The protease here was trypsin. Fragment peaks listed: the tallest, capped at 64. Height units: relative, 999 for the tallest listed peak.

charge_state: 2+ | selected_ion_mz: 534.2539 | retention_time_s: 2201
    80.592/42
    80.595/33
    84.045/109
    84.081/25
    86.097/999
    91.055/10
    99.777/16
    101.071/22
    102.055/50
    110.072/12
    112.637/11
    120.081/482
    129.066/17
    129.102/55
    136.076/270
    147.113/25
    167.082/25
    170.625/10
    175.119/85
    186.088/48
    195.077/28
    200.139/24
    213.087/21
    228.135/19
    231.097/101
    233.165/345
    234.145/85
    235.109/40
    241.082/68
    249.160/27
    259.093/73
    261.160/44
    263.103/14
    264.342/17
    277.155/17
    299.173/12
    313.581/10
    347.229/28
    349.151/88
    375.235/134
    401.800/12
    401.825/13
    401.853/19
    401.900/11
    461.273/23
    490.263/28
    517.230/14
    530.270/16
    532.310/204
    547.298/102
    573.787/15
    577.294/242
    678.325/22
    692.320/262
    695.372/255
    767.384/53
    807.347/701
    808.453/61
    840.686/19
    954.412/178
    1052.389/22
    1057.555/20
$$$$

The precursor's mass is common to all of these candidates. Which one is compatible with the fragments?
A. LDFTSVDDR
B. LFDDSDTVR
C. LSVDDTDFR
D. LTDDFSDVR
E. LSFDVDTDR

B

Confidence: near certain
Fragment assignments:
175.119 y1
375.235 y3
490.263 y4
577.294 y5
692.320 y6
807.347 y7
954.412 y8
261.160 b2
233.165 a2
235.109 int FD-CO
263.103 int FD
86.097 imm. L/I
120.081 imm. F